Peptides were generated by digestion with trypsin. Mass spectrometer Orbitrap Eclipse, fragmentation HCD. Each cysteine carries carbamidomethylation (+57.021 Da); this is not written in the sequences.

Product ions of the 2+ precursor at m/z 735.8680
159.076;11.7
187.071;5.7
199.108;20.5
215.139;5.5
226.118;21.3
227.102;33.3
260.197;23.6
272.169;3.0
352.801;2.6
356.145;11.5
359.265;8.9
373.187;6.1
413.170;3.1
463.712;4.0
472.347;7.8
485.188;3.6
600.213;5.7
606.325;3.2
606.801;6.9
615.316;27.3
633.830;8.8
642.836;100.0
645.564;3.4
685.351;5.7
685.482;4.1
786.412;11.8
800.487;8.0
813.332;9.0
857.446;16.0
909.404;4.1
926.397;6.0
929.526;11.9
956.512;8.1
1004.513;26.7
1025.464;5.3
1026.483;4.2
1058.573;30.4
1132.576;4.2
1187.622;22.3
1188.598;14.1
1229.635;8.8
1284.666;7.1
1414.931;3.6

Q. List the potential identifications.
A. DAPEEEDNVLVLK
ID confidence: near certain, 99%

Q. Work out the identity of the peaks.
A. a2 = 159.08, b2 = 187.07, int(PE-CO) = 199.11, int(PE) = 227.10, y2 = 260.20, int(PEE) = 356.15, y3 = 359.27, b4 = 413.17, y4 = 472.35, int(PEEE) = 485.19, int(PEEED) = 600.21, y11-H2O++ = 633.83, y11++ = 642.84, y7 = 800.49, y8 = 929.53, y9 = 1058.57, y10 = 1187.62, y11 = 1284.67

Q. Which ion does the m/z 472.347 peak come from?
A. mz=472.347; ion=y4; description=the last 4 residues (LVLK), charge 1+